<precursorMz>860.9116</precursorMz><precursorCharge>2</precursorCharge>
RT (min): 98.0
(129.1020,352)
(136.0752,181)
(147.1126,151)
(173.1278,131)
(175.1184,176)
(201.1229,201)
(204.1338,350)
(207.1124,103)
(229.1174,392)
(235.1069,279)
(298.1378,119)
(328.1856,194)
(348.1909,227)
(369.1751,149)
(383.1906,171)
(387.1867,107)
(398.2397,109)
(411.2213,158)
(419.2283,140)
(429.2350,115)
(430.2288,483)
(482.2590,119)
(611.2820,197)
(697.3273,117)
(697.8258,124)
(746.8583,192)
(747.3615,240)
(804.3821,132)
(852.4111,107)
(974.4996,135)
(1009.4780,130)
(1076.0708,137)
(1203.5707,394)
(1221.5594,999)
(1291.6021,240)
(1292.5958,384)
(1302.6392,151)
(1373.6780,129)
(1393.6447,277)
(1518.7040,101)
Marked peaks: y1 +K = 147.11 | y2 +G = 204.13 | y4 +PE = 430.23 | y11 = 1221.56 | y11 2+ = 611.28 | y12 +A = 1292.60 | y13 +T = 1393.64 | y13 2+ = 697.33 | y14 2+ +V = 746.86 | b2 +ID = 229.12 | b3 +V = 328.19 | b4 +T = 429.24 | b12 = 1291.60 | y1-H2O = 129.10 | b4-H2O = 411.22 | b5-H2O = 482.26 | a2 = 201.12 | internal-DVTA = 387.19 | y13 2+ M+1 = 697.83 | y14 2+ M+1 = 747.36
Candidates:
1. IDVTAPDVSIEEPEGK and a sodium ion in place of a proton (+21.982 Da), position not fixed by the fragments, probable
Source protein: Neuroblast differentiation-associated protein AHNAK (AHNAK, Q09666); Neutral mass: 1719.809 Da

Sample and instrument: The study's record names Homo sapiens and Mus musculus. Proteins were subjected to digestion with trypsin. Run on Q Exactive.